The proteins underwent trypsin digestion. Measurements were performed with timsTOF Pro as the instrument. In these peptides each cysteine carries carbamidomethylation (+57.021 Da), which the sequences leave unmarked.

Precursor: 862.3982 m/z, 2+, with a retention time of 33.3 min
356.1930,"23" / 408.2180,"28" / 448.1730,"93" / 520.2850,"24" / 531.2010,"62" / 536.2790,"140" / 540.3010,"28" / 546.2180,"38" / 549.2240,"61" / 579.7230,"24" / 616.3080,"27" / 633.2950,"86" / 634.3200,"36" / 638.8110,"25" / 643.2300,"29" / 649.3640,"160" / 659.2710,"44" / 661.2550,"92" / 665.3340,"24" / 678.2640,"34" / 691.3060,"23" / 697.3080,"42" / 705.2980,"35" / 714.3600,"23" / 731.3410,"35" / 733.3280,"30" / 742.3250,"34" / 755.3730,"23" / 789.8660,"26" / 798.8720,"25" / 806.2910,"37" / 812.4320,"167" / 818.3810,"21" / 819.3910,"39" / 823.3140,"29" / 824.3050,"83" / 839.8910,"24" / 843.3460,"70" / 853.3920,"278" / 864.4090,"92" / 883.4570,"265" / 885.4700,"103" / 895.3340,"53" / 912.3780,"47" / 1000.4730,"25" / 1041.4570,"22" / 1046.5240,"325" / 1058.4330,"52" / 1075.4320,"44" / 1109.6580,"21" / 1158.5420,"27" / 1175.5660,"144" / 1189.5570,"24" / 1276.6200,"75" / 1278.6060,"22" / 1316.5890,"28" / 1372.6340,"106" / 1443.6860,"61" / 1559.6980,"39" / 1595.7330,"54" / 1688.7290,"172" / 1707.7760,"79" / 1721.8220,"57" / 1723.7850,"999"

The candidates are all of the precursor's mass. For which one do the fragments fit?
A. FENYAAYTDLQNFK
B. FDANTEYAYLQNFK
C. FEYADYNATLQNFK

Option B. Number of matched b and y ions: 5 for A, 15 for B and 5 for C.

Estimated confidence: confident
Fragment annotation:
408.2180 y3
536.2790 y4
649.3640 y5
812.4320 y6
883.4570 y7
1046.5240 y8
1175.5660 y9
1276.6200 y10
638.8110 y10^2
731.3410 y12^2
448.1730 b4
549.2240 b5
678.2640 b6
912.3780 b8
1075.4320 b9
1316.5890 b11
1158.5420 y9-NH3
1372.6340 y11-H2O
1443.6860 y12-H2O
661.2550 b6-NH3
823.3140 b7-H2O
824.3050 b7-NH3
895.3340 b8-NH3
1559.6980 b13-H2O
853.3920 precursor-H2O^2
1723.7850 precursor
356.1930 int(LQN)